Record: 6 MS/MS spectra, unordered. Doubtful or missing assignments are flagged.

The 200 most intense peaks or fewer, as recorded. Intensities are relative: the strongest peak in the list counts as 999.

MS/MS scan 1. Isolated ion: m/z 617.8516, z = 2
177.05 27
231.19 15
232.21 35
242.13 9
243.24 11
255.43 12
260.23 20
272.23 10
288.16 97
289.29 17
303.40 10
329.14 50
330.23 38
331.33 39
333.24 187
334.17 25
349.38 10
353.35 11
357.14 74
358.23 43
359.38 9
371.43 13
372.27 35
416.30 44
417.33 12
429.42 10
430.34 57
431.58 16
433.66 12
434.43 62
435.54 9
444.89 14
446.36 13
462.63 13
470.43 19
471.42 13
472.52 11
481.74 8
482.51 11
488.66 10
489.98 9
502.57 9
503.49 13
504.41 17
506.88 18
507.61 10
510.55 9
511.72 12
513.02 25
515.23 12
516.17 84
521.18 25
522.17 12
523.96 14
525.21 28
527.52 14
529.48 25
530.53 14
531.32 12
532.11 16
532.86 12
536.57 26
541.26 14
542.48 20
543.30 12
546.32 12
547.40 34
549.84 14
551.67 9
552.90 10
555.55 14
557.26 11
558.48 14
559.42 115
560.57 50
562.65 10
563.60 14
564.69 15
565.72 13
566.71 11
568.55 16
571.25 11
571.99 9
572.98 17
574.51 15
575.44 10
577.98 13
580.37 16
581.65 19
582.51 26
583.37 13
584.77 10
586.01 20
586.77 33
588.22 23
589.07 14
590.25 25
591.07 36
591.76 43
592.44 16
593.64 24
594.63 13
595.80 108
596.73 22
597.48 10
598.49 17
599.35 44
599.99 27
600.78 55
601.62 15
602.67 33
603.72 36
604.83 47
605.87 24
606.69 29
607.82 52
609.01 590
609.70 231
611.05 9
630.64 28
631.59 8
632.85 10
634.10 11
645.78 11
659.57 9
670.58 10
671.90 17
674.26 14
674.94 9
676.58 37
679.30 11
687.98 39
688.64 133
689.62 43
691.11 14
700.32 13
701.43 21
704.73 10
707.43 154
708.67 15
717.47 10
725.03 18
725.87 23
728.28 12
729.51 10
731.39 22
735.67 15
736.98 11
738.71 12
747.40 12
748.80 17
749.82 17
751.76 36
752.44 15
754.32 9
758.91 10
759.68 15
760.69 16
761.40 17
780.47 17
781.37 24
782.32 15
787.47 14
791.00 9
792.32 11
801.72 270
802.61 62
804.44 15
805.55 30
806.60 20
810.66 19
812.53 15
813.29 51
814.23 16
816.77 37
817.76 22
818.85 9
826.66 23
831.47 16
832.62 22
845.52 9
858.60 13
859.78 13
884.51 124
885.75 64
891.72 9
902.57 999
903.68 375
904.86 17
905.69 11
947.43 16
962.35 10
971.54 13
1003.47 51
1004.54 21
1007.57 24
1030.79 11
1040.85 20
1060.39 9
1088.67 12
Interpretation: (cam)-FKTIEEVVGR (80%)
Ion assignments: 902.57 -> y(8)+, 609.01 -> prec-H2O++, 903.68 -> y(8)+ 13C, 801.72 -> y(7)+, 333.24 -> b(2)+, 688.64 -> y(6)+, 884.51 -> y(8)-H2O+, 559.42 -> y(5)+, 516.17 -> y(9)++, 434.43 -> b(3)+, 802.61 -> y(7)+ 13C, 430.34 -> y(4)+, 1003.47 -> b(8)+, 560.57 -> y(5)+ 13C, 416.30 -> b(3)-H2O+, 689.62 -> y(6)+ 13C, 331.33 -> y(3)+, 676.58 -> b(5)+, 232.21 -> y(2)+, 547.40 -> b(4)+, 805.55 -> b(6)+, 529.48 -> b(4)-H2O+, 1004.54 -> b(8)+ 13C, 806.60 -> b(6)+ 13C, 417.33 -> b(3)-H2O+ 13C, 435.54 -> b(3)+ 13C

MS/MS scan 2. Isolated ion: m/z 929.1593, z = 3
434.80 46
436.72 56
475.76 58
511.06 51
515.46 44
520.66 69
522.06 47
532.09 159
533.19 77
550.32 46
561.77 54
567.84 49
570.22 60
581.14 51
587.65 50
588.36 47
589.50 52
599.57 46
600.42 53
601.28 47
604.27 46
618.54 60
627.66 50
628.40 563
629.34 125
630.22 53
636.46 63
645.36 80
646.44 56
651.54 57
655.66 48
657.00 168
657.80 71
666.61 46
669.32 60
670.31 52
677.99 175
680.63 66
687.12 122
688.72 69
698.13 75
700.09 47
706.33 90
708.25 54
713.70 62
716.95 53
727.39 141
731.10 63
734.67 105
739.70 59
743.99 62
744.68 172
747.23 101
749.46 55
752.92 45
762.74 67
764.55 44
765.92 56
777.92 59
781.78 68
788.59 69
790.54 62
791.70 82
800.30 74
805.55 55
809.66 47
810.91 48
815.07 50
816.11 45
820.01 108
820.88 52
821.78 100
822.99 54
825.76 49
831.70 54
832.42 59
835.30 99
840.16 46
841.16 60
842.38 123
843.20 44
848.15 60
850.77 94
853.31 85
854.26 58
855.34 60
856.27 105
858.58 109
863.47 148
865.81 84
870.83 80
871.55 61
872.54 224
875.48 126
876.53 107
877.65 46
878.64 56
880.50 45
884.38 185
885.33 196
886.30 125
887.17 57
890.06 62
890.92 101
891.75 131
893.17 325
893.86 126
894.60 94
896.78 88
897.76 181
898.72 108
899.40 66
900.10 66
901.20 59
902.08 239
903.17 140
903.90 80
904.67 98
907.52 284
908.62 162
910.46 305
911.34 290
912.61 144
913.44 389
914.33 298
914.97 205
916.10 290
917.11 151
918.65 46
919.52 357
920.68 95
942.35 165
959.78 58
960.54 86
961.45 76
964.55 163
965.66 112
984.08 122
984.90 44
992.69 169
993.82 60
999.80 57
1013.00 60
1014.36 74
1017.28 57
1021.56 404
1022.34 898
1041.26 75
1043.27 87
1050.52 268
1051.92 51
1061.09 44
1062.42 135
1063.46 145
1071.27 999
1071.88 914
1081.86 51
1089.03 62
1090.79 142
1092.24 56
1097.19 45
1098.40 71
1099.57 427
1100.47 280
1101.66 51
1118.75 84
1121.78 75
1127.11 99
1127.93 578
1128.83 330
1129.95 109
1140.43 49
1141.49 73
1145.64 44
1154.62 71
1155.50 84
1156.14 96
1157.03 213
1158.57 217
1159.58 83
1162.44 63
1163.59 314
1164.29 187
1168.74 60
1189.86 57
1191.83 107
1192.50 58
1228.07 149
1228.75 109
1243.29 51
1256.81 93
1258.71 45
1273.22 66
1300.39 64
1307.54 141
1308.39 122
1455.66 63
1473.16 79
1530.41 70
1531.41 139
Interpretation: GGC(cam)EAIVDTGTSLLVGPVEE(cam)VKELQK (30%); else GGC(cam)EAIVDTGTSLLVGPVE(cam)EVKELQK (20%); else (cam)-GGC(cam)EAIVDTGTSLLVGPVEEVKELQK (20%)
The peaks do not settle the modification site.
Ion assignments, assuming the first: 1071.27 -> b(21)++, 1099.57 -> y(20)++, 1021.56 -> b(20)++, 913.44 -> y(16)++, 919.52 -> b(19)-H2O++, 910.46 -> y(25)+++, 1158.57 -> y(9)+, 992.69 -> y(18)++, 942.35 -> y(17)++ or b(10)-H2O+, 1191.83 -> y(22)++, 1156.14 -> y(21)++, 960.54 -> b(10)+, 1159.58 -> y(9)+ 13C, 645.36 -> y(5)+, 588.36 -> b(6)+

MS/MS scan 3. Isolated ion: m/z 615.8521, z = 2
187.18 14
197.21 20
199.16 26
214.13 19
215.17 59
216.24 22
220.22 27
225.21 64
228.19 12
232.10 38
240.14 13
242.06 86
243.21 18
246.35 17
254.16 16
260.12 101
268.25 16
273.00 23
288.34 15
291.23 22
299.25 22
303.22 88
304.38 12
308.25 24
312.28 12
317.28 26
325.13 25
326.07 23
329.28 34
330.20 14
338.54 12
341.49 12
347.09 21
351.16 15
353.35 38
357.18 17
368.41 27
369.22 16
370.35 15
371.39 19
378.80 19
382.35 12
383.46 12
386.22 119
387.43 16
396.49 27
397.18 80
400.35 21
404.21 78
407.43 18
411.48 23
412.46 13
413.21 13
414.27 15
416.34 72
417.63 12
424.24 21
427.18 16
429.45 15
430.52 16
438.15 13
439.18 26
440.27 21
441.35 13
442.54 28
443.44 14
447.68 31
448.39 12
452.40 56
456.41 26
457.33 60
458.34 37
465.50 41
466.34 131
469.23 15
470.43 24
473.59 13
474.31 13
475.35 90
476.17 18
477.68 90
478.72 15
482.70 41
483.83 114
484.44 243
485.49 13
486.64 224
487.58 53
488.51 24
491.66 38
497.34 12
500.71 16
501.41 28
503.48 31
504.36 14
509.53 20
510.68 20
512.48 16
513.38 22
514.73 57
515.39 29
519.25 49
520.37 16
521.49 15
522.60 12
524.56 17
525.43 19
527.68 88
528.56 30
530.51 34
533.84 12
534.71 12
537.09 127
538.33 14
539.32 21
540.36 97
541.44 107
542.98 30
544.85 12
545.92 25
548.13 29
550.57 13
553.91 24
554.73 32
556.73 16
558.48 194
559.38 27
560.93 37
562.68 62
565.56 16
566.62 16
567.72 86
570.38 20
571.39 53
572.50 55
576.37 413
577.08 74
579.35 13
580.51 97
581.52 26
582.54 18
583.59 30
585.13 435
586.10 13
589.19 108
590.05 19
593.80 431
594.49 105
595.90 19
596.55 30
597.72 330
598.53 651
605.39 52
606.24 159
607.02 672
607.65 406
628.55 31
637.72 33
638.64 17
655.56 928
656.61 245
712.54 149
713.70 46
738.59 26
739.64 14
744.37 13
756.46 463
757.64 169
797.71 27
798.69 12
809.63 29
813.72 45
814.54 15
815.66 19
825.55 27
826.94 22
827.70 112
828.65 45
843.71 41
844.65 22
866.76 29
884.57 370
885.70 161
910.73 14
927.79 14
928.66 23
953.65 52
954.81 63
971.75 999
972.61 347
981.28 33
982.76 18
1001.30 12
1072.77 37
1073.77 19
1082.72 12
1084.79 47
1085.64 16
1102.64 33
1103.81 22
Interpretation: (cam)-TTSGATPAAIRK (80%)
Ion assignments: 971.75 -> y(10)+, 655.56 -> y(6)+, 607.02 -> prec-H2O++, 756.46 -> y(7)+, 576.37 -> b(6)+, 884.57 -> y(9)+, 972.61 -> y(10)+ 13C, 656.61 -> y(6)+ 13C, 486.64 -> y(10)++, 558.48 -> y(5)+, 757.64 -> y(7)+ 13C, 885.70 -> y(9)+ 13C, 537.09 -> y(11)++, 386.22 -> b(4)-H2O+, 827.70 -> y(8)+, 541.44 -> y(5)-NH3+, 260.12 -> b(2)+, 540.36 -> y(5)-H2O+, 475.35 -> b(5)+, 303.22 -> y(2)+, 242.06 -> b(2)-H2O+, 404.21 -> b(4)+, 416.34 -> y(3)+, 457.33 -> b(5)-H2O+, 953.65 -> y(10)-H2O+, 1084.79 -> b(11)+, 828.65 -> y(8)+ 13C, 1072.77 -> y(11)+, 329.28 -> b(3)-H2O+, 809.63 -> y(8)-H2O+, 559.38 -> y(5)+ 13C, 738.59 -> y(7)-H2O+, 470.43 -> y(4)-NH3+, 928.66 -> b(10)+, 1073.77 -> y(11)+ 13C, 476.17 -> b(5)+ 13C, 1085.64 -> b(11)+ 13C, 739.64 -> y(7)-H2O+ 13C

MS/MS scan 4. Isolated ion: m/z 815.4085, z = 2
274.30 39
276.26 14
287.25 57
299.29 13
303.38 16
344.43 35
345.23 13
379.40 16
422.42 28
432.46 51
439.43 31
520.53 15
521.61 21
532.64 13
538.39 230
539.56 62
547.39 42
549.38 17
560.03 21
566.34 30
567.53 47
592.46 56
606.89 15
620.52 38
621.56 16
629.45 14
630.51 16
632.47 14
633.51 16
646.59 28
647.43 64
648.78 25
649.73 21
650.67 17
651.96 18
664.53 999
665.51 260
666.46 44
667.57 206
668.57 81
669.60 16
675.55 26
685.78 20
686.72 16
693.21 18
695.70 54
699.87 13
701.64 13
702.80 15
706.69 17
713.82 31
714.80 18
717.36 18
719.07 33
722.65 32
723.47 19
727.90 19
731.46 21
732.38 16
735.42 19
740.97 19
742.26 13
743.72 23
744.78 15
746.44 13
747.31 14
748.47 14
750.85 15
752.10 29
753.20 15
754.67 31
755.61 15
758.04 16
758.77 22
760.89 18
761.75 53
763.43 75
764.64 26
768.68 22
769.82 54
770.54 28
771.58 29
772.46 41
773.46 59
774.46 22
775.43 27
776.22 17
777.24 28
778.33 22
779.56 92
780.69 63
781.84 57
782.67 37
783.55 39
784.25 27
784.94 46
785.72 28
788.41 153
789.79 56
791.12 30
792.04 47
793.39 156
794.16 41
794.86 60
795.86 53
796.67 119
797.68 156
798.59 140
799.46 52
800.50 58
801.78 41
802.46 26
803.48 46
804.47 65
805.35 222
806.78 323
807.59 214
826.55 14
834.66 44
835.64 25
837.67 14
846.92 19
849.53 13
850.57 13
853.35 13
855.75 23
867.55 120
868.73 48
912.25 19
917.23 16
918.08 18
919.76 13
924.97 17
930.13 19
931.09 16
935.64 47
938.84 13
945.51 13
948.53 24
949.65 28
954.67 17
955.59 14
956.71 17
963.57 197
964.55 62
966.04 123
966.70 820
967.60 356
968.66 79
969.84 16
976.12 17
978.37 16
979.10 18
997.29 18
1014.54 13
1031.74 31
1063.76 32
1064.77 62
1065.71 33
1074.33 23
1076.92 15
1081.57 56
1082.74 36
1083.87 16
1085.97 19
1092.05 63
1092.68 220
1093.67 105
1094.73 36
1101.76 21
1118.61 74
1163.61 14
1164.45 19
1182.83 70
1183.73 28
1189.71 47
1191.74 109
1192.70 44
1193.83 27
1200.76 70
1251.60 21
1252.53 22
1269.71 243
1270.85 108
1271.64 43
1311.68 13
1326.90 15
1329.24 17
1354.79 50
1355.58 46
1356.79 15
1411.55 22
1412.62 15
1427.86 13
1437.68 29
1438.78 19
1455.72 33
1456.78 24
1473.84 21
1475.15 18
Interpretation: (cam)-FRSTDVAEEVYTR (85%)
Formula: C70H108N20O25
Theoretical neutral mass: 1628.7794 Da
Ion assignments: 664.53 -> b(5)+, 966.70 -> y(8)+, 967.60 -> y(8)+ 13C, 806.78 -> prec-H2O++, 665.51 -> b(5)+ 13C, 1269.71 -> y(11)+, 538.39 -> y(4)+, 1092.68 -> b(9)+, 667.57 -> y(5)+, 963.57 -> b(8)+, 867.55 -> y(7)+, 796.67 -> y(6)+, 1191.74 -> b(10)+, 1270.85 -> y(11)+ 13C, 1093.67 -> b(9)+ 13C, 779.56 -> y(6)-NH3+, 668.57 -> y(5)+ 13C, 1182.83 -> y(10)+, 647.43 -> b(5)-NH3+, 539.56 -> y(4)+ 13C, 964.55 -> b(8)+ 13C, 1354.79 -> b(11)+, 868.73 -> y(7)+ 13C, 1192.70 -> b(10)+ 13C, 834.66 -> b(7)+, 344.43 -> b(2)-NH3+, 1063.76 -> y(9)-H2O+, 439.43 -> y(3)+, 422.42 -> y(3)-NH3+, 949.65 -> y(8)-NH3+, 1183.73 -> y(10)+ 13C, 835.64 -> b(7)+ 13C

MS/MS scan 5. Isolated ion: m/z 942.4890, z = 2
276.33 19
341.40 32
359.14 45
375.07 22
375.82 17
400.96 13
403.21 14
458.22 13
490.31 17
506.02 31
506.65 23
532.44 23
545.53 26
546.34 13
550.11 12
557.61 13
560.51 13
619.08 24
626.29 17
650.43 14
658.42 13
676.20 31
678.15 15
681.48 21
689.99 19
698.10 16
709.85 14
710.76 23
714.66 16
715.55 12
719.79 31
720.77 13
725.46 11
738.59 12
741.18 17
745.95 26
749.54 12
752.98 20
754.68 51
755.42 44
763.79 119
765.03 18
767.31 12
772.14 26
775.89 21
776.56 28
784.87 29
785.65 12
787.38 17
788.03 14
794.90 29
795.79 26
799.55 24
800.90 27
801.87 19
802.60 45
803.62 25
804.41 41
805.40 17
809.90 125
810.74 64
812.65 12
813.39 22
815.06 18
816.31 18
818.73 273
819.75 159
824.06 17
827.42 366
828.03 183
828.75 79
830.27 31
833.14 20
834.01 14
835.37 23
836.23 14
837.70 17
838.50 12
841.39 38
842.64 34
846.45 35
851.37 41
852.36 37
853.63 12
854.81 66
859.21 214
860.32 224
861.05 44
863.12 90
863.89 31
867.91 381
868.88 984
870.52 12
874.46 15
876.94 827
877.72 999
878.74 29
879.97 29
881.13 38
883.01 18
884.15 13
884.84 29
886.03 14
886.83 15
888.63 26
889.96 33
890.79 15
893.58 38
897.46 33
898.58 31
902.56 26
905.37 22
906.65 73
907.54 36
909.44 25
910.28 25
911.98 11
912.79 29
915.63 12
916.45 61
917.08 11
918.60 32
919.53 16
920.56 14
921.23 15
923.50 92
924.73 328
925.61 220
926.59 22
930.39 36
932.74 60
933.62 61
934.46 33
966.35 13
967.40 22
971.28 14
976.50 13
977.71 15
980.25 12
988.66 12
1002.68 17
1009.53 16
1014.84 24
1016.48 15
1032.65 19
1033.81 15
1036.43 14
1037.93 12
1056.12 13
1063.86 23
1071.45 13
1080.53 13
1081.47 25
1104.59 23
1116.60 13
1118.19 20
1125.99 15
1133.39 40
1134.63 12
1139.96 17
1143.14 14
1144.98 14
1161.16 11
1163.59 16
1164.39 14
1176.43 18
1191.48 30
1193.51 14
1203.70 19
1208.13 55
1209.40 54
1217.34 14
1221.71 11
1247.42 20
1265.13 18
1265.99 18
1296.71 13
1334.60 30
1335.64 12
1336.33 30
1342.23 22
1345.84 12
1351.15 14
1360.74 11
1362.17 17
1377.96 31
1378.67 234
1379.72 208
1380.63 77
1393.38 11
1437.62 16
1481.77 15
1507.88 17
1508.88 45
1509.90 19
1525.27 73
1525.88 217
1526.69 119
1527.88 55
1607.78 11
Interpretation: DSLSFSNTNNKGLFQVL (99%)
Formula: C83H130N22O28
Theoretical neutral mass: 1882.9425 Da
Protein match: Complement C1q subcomponent subunit A (C1qa, P98086)
Protein positions: 185-201
Cleavage: one end was not made by the enzyme
Ion assignments: 876.94 -> b(16)++, 867.91 -> b(16)-H2O++, 827.42 -> b(15)++, 1378.67 -> b(13)+, 1525.88 -> b(14)+, 1379.72 -> b(13)+ 13C, 763.79 -> b(14)++, 1526.69 -> b(14)+ 13C, 359.14 -> y(3)+, 804.41 -> y(7)+, 918.60 -> y(8)+, 1334.60 -> y(12)+, 1191.48 -> b(11)-NH3+, 835.37 -> b(8)-NH3+, 805.40 -> y(7)+ 13C, 919.53 -> y(8)+ 13C, 836.23 -> b(8)-NH3+ 13C, 1335.64 -> y(12)+ 13C

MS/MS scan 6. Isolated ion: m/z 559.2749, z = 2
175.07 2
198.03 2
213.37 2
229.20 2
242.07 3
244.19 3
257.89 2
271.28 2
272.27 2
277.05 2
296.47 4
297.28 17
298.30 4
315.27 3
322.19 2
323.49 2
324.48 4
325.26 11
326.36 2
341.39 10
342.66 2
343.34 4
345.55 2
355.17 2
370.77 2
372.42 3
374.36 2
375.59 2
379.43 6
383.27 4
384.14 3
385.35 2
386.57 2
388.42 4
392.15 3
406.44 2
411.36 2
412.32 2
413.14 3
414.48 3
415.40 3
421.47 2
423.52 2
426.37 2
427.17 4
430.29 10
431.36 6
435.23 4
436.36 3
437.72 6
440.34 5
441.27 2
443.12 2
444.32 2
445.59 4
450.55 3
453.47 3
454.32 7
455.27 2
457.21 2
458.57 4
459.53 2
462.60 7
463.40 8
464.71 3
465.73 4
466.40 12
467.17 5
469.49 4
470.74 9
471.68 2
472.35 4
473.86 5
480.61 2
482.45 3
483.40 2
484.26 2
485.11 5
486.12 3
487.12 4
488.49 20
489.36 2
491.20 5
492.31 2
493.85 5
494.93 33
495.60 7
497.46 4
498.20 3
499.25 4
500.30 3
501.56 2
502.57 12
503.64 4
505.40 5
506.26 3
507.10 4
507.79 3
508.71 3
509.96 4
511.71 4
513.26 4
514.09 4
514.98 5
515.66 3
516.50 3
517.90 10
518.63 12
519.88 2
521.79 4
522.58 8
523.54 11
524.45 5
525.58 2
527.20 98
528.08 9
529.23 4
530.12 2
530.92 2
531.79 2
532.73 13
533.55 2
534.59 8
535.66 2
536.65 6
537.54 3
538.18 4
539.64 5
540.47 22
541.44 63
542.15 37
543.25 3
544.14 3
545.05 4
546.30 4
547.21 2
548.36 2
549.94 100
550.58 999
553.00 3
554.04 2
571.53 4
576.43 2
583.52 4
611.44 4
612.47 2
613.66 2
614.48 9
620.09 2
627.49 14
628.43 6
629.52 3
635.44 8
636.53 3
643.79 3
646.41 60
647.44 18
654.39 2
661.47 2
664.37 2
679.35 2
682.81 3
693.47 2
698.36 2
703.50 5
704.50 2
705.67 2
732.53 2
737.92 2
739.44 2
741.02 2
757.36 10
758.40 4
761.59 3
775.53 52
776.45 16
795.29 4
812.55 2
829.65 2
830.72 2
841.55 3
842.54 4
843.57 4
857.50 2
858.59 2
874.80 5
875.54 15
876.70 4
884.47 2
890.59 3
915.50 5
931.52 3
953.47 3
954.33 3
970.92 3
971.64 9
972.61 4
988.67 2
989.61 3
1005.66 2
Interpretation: EGGVESAFH(cam)K (70%)
Ion assignments: 550.58 -> prec-H2O++, 646.41 -> y(5)+, 775.53 -> y(6)+, 494.93 -> y(9)++, 647.44 -> y(5)+ 13C, 776.45 -> y(6)+ 13C

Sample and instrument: The sample comes from Mus musculus. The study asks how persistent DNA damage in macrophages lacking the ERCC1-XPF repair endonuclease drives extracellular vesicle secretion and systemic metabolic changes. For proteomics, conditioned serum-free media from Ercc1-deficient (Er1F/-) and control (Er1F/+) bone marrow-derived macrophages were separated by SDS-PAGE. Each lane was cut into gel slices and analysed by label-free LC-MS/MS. Peptides were produced with trypsin as the protease. Analysis was carried out on LTQ Orbitrap. Fragment m/z values are accurate only to about 0.5.